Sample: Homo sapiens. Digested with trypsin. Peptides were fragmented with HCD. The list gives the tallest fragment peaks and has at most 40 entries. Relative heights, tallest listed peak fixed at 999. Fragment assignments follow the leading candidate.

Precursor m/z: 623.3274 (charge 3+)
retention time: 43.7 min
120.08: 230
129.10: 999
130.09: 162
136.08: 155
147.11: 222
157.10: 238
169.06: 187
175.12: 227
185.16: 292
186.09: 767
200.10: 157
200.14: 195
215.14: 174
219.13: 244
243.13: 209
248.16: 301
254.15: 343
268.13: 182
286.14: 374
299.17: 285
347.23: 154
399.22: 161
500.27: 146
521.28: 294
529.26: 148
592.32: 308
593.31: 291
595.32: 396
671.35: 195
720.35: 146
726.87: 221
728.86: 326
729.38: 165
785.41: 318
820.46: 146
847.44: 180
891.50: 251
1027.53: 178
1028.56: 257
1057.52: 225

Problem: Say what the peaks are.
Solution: 175.12: y1+ +R; 521.28: y5+; 592.32: y6+ +A; 729.38: y7+ +H; 1057.52: y11+; 529.26: y11++; 593.31: y12++ +K; 671.35: y14++ +GV; 157.10: b1+ +[Carbamyl]-L; 286.14: b2+ +E; 399.22: b3+ +L; 847.44: b17++; 726.87: y15-NH3++; 268.13: b2-H2O+; 129.10: a1+; 215.14: internal-EL-CO; 243.13: internal-EL; 120.08: Imm-F

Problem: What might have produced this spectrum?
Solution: [Carbamyl]-LELQGVKGGVDHAAAFGR [0.98]
Probably co-isolated: ANLLNNEAHAITMQVTK (3+), giving 147.11: y1+; 186.09: b2+; 248.16: y2+; 299.17: b3+; 347.23: y3+; 820.46: y7+; 891.50: y8+; 1028.56: y9+